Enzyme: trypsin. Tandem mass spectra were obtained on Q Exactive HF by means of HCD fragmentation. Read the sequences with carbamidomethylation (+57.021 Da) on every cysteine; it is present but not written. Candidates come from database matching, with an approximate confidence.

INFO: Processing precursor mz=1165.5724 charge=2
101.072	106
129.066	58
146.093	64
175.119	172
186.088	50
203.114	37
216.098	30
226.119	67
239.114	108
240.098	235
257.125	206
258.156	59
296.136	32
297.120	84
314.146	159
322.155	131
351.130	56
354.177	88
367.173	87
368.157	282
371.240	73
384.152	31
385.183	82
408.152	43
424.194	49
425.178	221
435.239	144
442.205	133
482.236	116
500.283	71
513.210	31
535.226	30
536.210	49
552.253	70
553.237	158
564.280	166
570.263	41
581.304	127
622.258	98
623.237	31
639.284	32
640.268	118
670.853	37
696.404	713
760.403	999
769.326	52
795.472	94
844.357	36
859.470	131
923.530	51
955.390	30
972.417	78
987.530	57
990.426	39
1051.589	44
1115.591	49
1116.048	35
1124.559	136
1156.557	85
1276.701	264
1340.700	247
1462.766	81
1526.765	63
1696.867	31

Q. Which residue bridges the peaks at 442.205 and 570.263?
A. The distance between the peaks is 128.058, which fits the residue mass of glutamine (Q), 128.059.

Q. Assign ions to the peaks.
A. 175.12 (y1), 322.16 (y2), 435.24 (y3), 564.28 (y4), 760.40 (y6), 859.47 (y7), 987.53 (y8), 1115.59 (y9), 1340.70 (y11), 670.85 (y11^2), 1526.77 (y13), 257.13 (b2), 385.18 (b3), 442.21 (b4), 570.26 (b5), 990.43 (b9), 258.16 (y2-CH4SO), 371.24 (y3-CH4SO), 500.28 (y4-CH4SO), 696.40 (y6-CH4SO), 795.47 (y7-CH4SO), 923.53 (y8-CH4SO), 1051.59 (y9-CH4SO), 1276.70 (y11-CH4SO), 1462.77 (y13-CH4SO), 1696.87 (y15-CH4SO), 239.11 (b2-H2O), 240.10 (b2-NH3), 367.17 (b3-H2O), 368.16 (b3-NH3), 424.19 (b4-H2O), 425.18 (b4-NH3), 552.25 (b5-H2O), 553.24 (b5-NH3), 639.28 (b6-H2O), 640.27 (b6-NH3), 844.36 (b8-NH3), 972.42 (b9-H2O), 101.07 (a1), 1156.56 (parent-H2O^2), 186.09 (int QG), 216.10 (int QS), 226.12 (int PQ), 314.15 (int QQG), 354.18 (int PQQ), 482.24 (int PQQQ), 581.30 (int PQQQV)

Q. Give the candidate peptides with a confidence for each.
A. QQQGQSFGQ(deam)PQQQVPVEIM(ox)R 98%

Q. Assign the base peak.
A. m/z 760.403: y6, the last 6 residues (PVEIMR), charge 1+.

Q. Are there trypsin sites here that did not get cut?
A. The peptide contains none.